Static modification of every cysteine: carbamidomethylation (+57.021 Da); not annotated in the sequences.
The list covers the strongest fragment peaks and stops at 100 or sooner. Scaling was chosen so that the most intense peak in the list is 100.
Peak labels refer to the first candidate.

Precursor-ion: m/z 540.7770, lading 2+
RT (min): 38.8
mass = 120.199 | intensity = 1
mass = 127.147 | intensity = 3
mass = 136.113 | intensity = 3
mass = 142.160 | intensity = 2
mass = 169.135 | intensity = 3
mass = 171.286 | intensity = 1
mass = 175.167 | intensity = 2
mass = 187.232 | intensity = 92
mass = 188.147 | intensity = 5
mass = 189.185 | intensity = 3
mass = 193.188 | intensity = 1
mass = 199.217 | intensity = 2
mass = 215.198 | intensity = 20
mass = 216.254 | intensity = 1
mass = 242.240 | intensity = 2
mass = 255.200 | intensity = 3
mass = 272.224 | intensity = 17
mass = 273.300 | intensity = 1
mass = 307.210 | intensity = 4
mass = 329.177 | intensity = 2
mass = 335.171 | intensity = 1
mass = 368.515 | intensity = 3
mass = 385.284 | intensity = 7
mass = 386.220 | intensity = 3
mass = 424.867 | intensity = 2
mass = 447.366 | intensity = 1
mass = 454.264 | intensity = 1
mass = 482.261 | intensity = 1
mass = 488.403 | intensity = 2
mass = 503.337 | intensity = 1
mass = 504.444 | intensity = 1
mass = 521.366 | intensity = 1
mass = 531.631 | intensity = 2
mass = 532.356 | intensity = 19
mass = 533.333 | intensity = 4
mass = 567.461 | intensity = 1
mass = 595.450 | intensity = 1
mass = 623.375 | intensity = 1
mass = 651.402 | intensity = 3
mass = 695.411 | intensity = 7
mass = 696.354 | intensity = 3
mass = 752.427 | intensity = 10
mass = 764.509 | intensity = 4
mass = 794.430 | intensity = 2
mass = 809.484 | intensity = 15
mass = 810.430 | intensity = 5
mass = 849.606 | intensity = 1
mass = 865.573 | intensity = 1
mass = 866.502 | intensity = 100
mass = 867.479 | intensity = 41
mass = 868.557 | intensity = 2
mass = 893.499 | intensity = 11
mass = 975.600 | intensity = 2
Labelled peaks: none made
Best candidate: DVGGGYFLPR
Match probability: 0.60

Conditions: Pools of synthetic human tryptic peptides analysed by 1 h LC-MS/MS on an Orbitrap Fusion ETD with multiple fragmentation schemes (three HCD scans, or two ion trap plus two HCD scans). Conditions of this sample: run type: standard. The fragmentation method was HCD. The sample consists of synthetic peptides.